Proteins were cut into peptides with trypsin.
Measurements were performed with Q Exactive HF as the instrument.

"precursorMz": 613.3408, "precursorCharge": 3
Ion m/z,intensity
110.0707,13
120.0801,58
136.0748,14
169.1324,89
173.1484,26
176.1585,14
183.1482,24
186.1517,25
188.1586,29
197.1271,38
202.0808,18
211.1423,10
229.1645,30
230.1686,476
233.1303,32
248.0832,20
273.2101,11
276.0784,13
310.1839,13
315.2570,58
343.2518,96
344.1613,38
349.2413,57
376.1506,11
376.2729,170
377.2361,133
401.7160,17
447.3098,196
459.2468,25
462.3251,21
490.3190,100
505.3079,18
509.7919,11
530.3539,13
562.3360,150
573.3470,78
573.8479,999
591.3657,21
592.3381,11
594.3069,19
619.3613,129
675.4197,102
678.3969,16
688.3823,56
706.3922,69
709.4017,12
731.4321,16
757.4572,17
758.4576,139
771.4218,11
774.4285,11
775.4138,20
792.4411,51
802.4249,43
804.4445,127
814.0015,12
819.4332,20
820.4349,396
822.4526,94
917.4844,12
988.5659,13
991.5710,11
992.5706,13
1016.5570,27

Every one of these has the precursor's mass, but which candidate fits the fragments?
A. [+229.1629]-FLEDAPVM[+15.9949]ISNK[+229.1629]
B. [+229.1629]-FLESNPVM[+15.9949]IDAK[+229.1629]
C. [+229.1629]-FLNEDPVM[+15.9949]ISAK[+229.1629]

Answer: B

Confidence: 99%
Labelled peaks:
230.1686: tag ion
820.4349: b5
447.3098: y2
376.2729: y1
562.3360: y3
758.4576: y5-CH4SO
377.2361: b1
619.3613: b3
804.4445: y5-H2O
675.4197: y4
490.3190: b2
822.4526: y5
169.1324: internal PV-CO
706.3922: b4
120.0801: immonium F
349.2413: a1
688.3823: b4-H2O
792.4411: a5
802.4249: b5-H2O
344.1613: internal PVM[+15.9949]
197.1271: internal PV
1016.5570: b7
591.3657: a3
462.3251: a2
202.0808: internal SN
678.3969: a4
988.5659: a7
917.4844: b6
509.7919: y7^2
376.1506: internal M[+15.9949]ID